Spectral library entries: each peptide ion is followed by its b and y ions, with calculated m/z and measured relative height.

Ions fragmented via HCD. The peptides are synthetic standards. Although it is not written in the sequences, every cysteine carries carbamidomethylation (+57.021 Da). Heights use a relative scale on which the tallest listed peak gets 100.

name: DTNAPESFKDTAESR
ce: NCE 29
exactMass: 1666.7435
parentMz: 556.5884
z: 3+
mass_to_charge: [633.8017, 669.3203, 726.3417, 678.3053, 262.1510, 520.7540, 217.0819, 1040.5007, 563.2784, 585.2753, 806.4003, 331.1248, 402.1619, 953.4687, 462.2307, 1169.5433, 1266.5961, 403.7038, 175.1190, 391.1936, 477.2380]
rel_int: [100.00, 33.01, 31.01, 14.00, 11.00, 11.00, 10.00, 9.00, 8.00, 8.00, 8.00, 6.00, 5.00, 5.00, 4.00, 4.00, 4.00, 3.00, 2.00, 2.00, 2.00]
assignment: ["y11++", "y12++", "y13++", "y6", "y2", "y9++", "b2", "y9", "y5", "y10++", "y7", "b3", "b4", "y8", "y4", "y10", "y11", "y7++", "y1", "y3", "y8++"]

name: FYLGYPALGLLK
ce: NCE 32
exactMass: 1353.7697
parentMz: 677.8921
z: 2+
mass_to_charge: [711.4763, 311.1390, 931.5612, 1044.6451, 430.3024, 543.3865, 874.5397, 356.2418, 481.2445, 260.1969, 373.2809, 147.1128, 424.2231, 614.4236, 437.7735, 1207.7085]
rel_int: [100.00, 99.02, 56.98, 50.00, 25.00, 14.00, 13.00, 10.00, 8.00, 6.00, 6.00, 5.00, 5.00, 5.00, 4.00, 3.00]
assignment: ["y7", "b2", "y9", "y10", "y4", "y5", "y8", "y7++", "b4", "y2", "y3", "y1", "b3", "y6", "y8++", "y11"]

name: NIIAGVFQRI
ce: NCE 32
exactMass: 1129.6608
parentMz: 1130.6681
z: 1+
mass_to_charge: [228.1343, 469.2769, 341.2183, 568.3453, 999.5734, 288.2030, 412.2554, 563.3300, 790.4570]
rel_int: [100.00, 73.00, 56.01, 54.00, 54.00, 21.00, 18.99, 15.00, 15.00]
assignment: ["b2", "b5", "b3", "b6", "b9", "y2", "b4", "y4", "y7"]

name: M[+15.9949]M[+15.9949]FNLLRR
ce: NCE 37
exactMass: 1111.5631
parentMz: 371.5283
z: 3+
mass_to_charge: [175.1190, 336.2192, 409.7534, 279.1977, 222.6557, 444.3041, 331.2201, 557.3882, 671.4311, 166.1137, 295.0781]
rel_int: [100.00, 73.00, 73.00, 25.00, 10.00, 8.00, 6.00, 4.00, 4.00, 3.00, 1.00]
assignment: ["y1", "y5++", "y6++", "y4++", "y3++", "y3", "y2", "y4", "y5", "y2++", "b2"]

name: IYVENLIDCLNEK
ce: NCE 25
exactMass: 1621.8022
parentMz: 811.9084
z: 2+
mass_to_charge: [277.1547, 891.4241, 778.3400, 1247.5936, 1346.6620, 1118.5510, 376.2231, 1347.6613, 1004.5081, 732.3926, 663.3130, 390.1983, 619.3086, 673.8347, 505.2657, 503.2824, 755.3663, 276.1554, 845.4767, 147.1128, 1509.7253, 960.5037, 559.7792, 624.3005, 1120.5343, 1233.6184, 1476.7039]
rel_int: [100.00, 85.99, 71.00, 50.98, 46.00, 40.99, 26.00, 25.00, 24.00, 22.00, 21.00, 18.99, 16.00, 14.00, 13.00, 8.00, 8.00, 7.00, 7.00, 5.00, 4.00, 3.00, 2.00, 2.00, 2.00, 1.00, 1.00]
assignment: ["b2", "y7", "y6", "y10", "y11", "y9", "b3", "b11", "y8", "b6", "y5", "y3", "b5", "y11++", "b4", "y4", "y12++", "y2", "b7", "y1", "y12", "b8", "y9++", "y10++", "b9", "b10", "b12"]

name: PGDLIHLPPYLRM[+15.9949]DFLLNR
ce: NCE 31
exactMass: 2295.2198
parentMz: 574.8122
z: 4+
mass_to_charge: [775.9110, 317.1714, 517.6098, 496.2766, 633.3355, 727.3846, 383.1925, 373.7134, 746.4196, 777.4254, 270.1085, 662.3984, 832.4531, 733.7296, 485.2589, 175.1190, 678.8583, 155.0815, 402.2459, 422.2398, 600.9908, 900.9825, 515.3300]
rel_int: [100.00, 75.98, 58.98, 46.00, 41.99, 37.01, 18.01, 16.00, 14.00, 14.00, 9.00, 9.00, 8.00, 7.00, 5.00, 4.00, 3.00, 2.00, 2.00, 2.00, 2.00, 2.00, 1.00]
assignment: ["y12++", "b6++", "y12+++", "b5", "b6", "y11++", "b4", "b7++", "b7", "y6", "b3", "y5", "y13++", "y18+++", "y11+++", "y1", "y10++", "b2", "y3", "b8++", "y14+++", "y14++", "y4"]

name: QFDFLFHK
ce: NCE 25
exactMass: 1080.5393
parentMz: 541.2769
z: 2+
mass_to_charge: [806.4196, 544.3242, 431.2401, 284.1717, 147.1128, 691.3926, 346.2000, 403.7134, 276.1343, 468.2242, 953.4880, 477.2476, 935.4410, 391.1612, 538.2296, 651.3137, 798.3821]
rel_int: [100.00, 81.01, 77.00, 64.01, 49.00, 46.00, 37.99, 35.01, 33.01, 20.00, 18.99, 13.00, 13.00, 11.00, 5.00, 4.00, 3.00]
assignment: ["y6", "y4", "y3", "y2", "y1", "y5", "y5++", "y6++", "b2", "b7++", "y7", "y7++", "b7", "b3", "b4", "b5", "b6"]

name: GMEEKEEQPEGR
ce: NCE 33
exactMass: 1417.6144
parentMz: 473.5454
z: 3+
mass_to_charge: [458.2358, 232.1404, 844.3795, 189.0692, 229.6215, 486.7409, 715.3369, 615.7835, 586.2944, 361.1830, 833.3345, 551.2622, 175.1190, 704.2920, 972.4745, 318.1118, 447.1544, 481.2002, 575.2494, 961.3931]
rel_int: [100.00, 25.00, 22.00, 18.01, 18.01, 18.01, 16.00, 15.00, 13.00, 10.00, 8.00, 7.00, 4.00, 4.00, 4.00, 3.00, 2.00, 2.00, 1.00, 1.00]
assignment: ["y4", "y2", "y7", "b2", "y4++", "y8++", "y6", "y10++", "y5", "y3", "b7", "y9++", "y1", "b6", "y8", "b3", "b4", "b8++", "b5", "b8"]

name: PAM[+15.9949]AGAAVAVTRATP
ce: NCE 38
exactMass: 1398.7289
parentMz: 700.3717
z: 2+
mass_to_charge: [316.1326, 1013.5738, 169.0972, 1084.6110, 715.4097, 885.5153, 814.4781, 956.5524, 387.1697, 644.3726, 545.3042, 515.2283, 444.1911, 586.2654, 116.0706, 444.2565, 217.1183, 1231.6464, 1302.6835, 592.3162, 685.3338, 556.7977, 642.8401, 756.3709]
rel_int: [100.00, 85.01, 77.00, 70.02, 68.02, 66.02, 56.01, 33.01, 22.00, 20.00, 18.01, 16.00, 12.00, 12.00, 11.00, 7.00, 4.00, 4.00, 4.00, 3.00, 3.00, 2.00, 2.00, 2.00]
assignment: ["b3", "y11", "b2", "y12", "y7", "y9", "y8", "y10", "b4", "y6", "y5", "b6", "b5", "b7", "y1", "y4", "y2", "y13", "y14", "b13++", "b8", "b12++", "b14++", "b9"]

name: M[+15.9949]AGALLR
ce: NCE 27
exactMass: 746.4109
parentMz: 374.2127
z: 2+
mass_to_charge: [529.3456, 600.3828, 288.2030, 219.0798, 175.1190, 401.2871, 472.3242, 276.1013, 347.1384]
rel_int: [100.00, 39.99, 37.01, 20.00, 18.01, 18.01, 15.00, 4.00, 2.00]
assignment: ["y5", "y6", "y2", "b2", "y1", "y3", "y4", "b3", "b4"]

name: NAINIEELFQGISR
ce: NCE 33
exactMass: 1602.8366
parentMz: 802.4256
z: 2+
mass_to_charge: [1078.5527, 1305.6797, 299.1714, 186.0873, 707.3835, 949.5101, 1191.6368, 413.2143, 820.4676, 432.2565, 560.3151, 262.1510, 526.2984, 1418.7638, 175.1190, 375.2350, 784.3835, 655.3409, 897.4677, 1429.7322, 1044.5360]
rel_int: [100.00, 93.99, 87.01, 83.98, 46.00, 42.99, 38.99, 35.01, 33.01, 32.01, 24.00, 23.00, 13.00, 11.00, 9.00, 5.00, 4.00, 2.00, 2.00, 2.00, 1.00]
assignment: ["y9", "y11", "b3", "b2", "y6", "y8", "y10", "b4", "y7", "y4", "y5", "y2", "b5", "y12", "y1", "y3", "b7", "b6", "b8", "b13", "b9"]

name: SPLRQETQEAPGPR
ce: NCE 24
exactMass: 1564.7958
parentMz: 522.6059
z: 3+
mass_to_charge: [426.2459, 535.2673, 626.3256, 570.7858, 497.2831, 213.6266, 470.7460, 691.3628, 406.7167, 754.3842, 711.3784, 812.4261, 356.1928, 634.8207, 185.0921, 249.1452, 1140.5643, 329.1932, 940.4847, 377.6957, 428.2196, 454.2773, 582.3358, 855.4319, 1069.5272, 298.1761, 739.8892, 291.6715]
rel_int: [100.00, 50.00, 33.01, 30.00, 27.00, 21.00, 20.00, 15.00, 14.00, 12.00, 10.00, 9.00, 7.00, 7.00, 5.00, 5.00, 5.00, 4.00, 4.00, 3.00, 3.00, 3.00, 3.00, 3.00, 3.00, 2.00, 2.00, 1.00]
assignment: ["y4", "b9++", "y6", "b10++", "y5", "y4++", "b8++", "y12++", "b7++", "y7", "b6", "b7", "b6++", "y11++", "b2", "y5++", "b10", "y3", "b8", "y7++", "y8++", "b4", "b5", "y8", "b9", "b3", "y13++", "b5++"]